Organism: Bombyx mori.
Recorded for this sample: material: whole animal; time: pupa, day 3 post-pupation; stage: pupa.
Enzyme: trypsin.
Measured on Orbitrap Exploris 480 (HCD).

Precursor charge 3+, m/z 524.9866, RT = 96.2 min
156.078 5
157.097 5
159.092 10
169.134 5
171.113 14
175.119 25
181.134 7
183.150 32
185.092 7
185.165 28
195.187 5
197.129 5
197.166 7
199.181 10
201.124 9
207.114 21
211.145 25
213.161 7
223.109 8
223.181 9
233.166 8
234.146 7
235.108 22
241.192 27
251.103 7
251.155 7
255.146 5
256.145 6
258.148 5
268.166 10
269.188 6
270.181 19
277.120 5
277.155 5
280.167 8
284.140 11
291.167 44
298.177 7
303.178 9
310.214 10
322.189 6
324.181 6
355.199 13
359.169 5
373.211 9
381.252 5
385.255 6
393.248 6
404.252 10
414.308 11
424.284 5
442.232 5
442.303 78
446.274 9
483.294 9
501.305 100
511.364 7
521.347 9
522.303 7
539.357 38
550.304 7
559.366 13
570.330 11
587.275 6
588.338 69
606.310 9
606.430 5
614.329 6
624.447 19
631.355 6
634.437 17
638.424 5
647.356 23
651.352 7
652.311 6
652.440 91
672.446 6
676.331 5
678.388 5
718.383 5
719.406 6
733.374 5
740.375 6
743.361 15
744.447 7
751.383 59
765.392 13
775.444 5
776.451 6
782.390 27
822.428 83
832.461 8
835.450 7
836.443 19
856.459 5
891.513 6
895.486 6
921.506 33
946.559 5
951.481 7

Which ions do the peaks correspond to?
234.146 -> y2, 291.167 -> y3, 404.252 -> y4, 501.305 -> y5, 251.155 -> y5²⁺, 588.338 -> y6, 822.428 -> y8, 921.506 -> y9, 442.303 -> b4, 539.357 -> b5, 270.181 -> b5²⁺, 652.440 -> b6, 483.294 -> y5-H2O, 570.330 -> y6-H2O, 521.347 -> b5-H2O, 634.437 -> b6-H2O, 414.308 -> a4, 511.364 -> a5, 624.447 -> a6, 157.097 -> internal-SP-CO, 171.113 -> internal-VA, 183.150 -> internal-IP-CO, 185.092 -> internal-SP, 185.165 -> internal-IV-CO, 201.124 -> internal-LS, 207.114 -> internal-AY-CO, 211.145 -> internal-IP, 213.161 -> internal-IV, 223.109 -> internal-YS-CO, 235.108 -> internal-AY, 251.103 -> internal-YS, 258.148 -> internal-LGS, 268.166 -> internal-PLG, 280.167 -> internal-SIP-H2O, 298.177 -> internal-SIP, 310.214 -> internal-PIV, 355.199 -> internal-SPLG, 381.252 -> internal-PIVA

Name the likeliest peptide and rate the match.
  KLSIPIVAYSPLGSK (99%)